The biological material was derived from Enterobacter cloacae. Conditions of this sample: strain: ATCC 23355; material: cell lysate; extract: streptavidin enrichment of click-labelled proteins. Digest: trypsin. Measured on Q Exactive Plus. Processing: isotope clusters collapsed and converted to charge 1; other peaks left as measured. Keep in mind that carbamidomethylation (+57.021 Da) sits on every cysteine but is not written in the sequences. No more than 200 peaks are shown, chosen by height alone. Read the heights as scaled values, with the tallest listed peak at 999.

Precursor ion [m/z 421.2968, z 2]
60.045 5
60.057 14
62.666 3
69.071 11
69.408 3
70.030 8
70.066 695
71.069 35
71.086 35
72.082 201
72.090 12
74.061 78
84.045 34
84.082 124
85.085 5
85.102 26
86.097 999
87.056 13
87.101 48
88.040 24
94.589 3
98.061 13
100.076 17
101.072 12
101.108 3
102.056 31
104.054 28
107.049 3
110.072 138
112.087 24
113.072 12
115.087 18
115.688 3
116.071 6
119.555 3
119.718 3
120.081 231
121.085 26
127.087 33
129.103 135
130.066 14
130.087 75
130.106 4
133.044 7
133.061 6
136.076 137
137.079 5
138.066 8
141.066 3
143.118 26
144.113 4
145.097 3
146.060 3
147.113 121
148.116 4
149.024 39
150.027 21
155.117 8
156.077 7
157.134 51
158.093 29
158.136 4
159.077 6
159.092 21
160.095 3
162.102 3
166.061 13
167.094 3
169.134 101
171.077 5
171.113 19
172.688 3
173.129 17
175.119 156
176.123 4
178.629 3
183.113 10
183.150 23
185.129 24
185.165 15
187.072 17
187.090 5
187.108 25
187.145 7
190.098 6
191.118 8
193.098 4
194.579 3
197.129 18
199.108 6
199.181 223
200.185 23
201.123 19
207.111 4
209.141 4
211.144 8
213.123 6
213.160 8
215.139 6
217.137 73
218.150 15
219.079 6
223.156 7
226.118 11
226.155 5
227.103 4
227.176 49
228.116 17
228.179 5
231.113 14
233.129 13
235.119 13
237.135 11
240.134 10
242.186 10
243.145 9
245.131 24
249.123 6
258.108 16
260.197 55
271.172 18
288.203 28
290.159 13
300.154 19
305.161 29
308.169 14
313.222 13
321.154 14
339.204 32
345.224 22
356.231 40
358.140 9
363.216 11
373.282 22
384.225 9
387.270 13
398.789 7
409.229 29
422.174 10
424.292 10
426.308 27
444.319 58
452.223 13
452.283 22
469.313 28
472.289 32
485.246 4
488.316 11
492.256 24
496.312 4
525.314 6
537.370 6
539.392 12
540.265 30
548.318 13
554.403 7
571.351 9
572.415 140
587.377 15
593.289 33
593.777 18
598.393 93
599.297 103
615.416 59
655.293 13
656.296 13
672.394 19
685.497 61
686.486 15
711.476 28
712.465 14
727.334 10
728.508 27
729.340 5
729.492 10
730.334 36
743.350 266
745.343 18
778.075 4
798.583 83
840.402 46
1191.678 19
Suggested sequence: LLK(+43.01)AIIK (confidence 0.70); else another sequence or form (confidence 0.30)
Neutral mass: 840.579 Da
Peak annotations:
- y1, 147.113
- y2, 260.197
- y3, 373.282
- y4, 444.319
- y5, 615.416
- y6, 728.508
- b2, 227.176
- b4, 469.313
- y1-H2O, 129.103
- y1-NH3, 130.087
- y2-H2O, 242.186
- y4-H2O, 426.308
- y5-NH3, 598.393
- y6-NH3, 711.476
- b4-NH3, 452.283
- b4-H2O^2, 226.155
- a2, 199.181
- LK(+43.01)A internal, 356.231
- immonium K-NH3, 84.082
- immonium L/I, 86.097
- immonium K, 101.108
- immonium K-NH3 isotope, 85.085
- immonium L/I isotope, 87.101
- y1-H2O isotope, 130.106
- y1 isotope, 148.116
- a2 isotope, 200.185
- b2 isotope, 228.179